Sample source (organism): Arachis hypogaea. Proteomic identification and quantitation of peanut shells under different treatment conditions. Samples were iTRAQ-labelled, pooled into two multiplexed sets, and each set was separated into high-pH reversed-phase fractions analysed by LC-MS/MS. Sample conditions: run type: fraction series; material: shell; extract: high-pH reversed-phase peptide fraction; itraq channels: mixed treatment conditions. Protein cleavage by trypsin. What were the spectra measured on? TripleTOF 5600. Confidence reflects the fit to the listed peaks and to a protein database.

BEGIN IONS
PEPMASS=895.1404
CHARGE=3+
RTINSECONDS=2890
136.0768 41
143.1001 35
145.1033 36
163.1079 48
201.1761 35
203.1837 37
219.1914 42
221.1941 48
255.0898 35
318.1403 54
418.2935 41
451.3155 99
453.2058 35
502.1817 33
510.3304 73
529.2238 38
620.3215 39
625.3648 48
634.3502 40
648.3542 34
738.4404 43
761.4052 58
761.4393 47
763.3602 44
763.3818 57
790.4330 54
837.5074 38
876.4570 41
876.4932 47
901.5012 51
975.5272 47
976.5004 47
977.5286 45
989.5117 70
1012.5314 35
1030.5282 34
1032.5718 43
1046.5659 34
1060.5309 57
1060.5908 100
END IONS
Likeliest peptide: (+304.21)-EADGIIENSFMELEPGPVK(+304.21)
Posterior probability: 0.60
Not ruled out: none of these - 0.40
Measured neutral mass: 2682.399 Da
Matched peaks:
  451.3155 y1
  620.3215 b3
  790.4330 b5
  1032.5718 b7